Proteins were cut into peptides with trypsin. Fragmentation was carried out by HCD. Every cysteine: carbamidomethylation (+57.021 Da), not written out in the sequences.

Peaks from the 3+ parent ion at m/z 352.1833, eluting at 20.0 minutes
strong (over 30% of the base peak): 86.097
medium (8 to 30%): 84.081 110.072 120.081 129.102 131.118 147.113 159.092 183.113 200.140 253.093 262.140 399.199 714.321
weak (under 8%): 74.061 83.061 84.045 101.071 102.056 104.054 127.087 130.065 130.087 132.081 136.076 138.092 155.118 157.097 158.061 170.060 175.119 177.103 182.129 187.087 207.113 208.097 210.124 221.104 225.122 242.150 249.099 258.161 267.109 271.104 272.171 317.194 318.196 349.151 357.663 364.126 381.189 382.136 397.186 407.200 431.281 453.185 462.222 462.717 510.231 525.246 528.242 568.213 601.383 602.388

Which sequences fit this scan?
LQVWEHDK (very high, 99%)

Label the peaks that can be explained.
imm L/I (86.097), imm W (159.092), imm H (110.072), imm K-NH3 (84.081), y3 (399.199), y5 (714.321), y1 (147.113), internal HD (253.093), y1-H2O (129.102), y2 (262.140), y4 (528.242), imm E-H2O (84.045), y1-NH3 (130.087), y7-NH3^2 (462.717), y5-NH3^2 (349.151), y4-H2O (510.231), b2 (242.150), internal EH-H2O (249.099), internal EH (267.109), imm Q (101.071), y5^2 (357.663), y7-H2O^2 (462.222), internal EHD-H2O (364.126), internal EHD (382.136), internal WEHD (568.213), b2-NH3 (225.122), y3-H2O (381.189), imm E (102.056), y6^2 (407.200), y1^2 (74.061)

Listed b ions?
b2.

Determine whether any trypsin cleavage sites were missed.
Zero missed sites.